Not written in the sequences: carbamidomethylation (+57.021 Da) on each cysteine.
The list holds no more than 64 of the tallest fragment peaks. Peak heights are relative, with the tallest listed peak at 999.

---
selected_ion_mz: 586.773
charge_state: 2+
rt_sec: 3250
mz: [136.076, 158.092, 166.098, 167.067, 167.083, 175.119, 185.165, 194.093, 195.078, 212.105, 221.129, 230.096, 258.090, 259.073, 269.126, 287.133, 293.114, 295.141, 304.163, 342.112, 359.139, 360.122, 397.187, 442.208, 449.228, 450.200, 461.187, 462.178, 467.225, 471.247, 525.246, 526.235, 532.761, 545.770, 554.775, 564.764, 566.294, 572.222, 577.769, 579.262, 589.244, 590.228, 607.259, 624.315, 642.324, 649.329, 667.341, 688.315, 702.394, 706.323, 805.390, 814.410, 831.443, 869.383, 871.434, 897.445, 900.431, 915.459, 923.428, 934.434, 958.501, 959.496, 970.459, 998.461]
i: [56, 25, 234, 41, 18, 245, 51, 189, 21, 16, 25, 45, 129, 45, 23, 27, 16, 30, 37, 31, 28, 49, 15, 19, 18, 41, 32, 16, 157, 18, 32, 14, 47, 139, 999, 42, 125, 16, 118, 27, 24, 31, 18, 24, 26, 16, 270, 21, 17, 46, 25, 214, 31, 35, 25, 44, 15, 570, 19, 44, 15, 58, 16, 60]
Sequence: QM[+15.9949]T[-18.0106]FTVYER - 0.90
Mods: oxidation on M2 and dehydration on T3
Elemental formula: C52H77N13O16S
Calculated monoisotopic mass: 1171.5332 Da
Share of listed intensity explained: 61%
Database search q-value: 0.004
Species: Ramazzottius varieornatus
Precursor neutral mass: 1171.531 Da
Residues the ladder does not order: Q1-M2
Peak annotations: 175.119 y1, 304.163 y2, 467.225 y3, 566.294 y4, 667.341 y5, 814.410 y6, 897.445 y7, 449.228 y7^2, 359.139 b3, 607.259 b5, 706.323 b6, 869.383 b7, 158.092 y1-NH3, 287.133 y2-NH3, 450.200 y3-NH3, 649.329 y5-H2O, 212.105 b2-CH4SO, 258.090 b2-H2O, 259.073 b2-NH3, 295.141 b3-CH4SO, 342.112 b3-NH3, 442.208 b4-CH4SO, 589.244 b5-H2O, 590.228 b5-NH3, 642.324 b6-CH4SO, 688.315 b6-H2O, 805.390 b7-CH4SO, 934.434 b8-CH4SO, 579.262 a5, 554.775 precursor-CH4SO^2, 577.769 precursor-H2O^2, 136.076 imm. Y

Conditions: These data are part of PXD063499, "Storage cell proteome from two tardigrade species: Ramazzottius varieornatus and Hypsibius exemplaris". Organisms in this study: Ramazzottius varieornatus and Hypsibius exemplaris. Two tardigrade species with different desiccation tolerance were compared by proteomics of their isolated storage cells, aiming to identify protein differences that could explain the tolerance disparity. Storage cells were isolated from starved adult animals of each species. Recorded for this sample: material: storage cells; treatment: starved 48 h. Proteins were proteolysed with trypsin. Data were collected with HCD fragmentation on Orbitrap Exploris 480.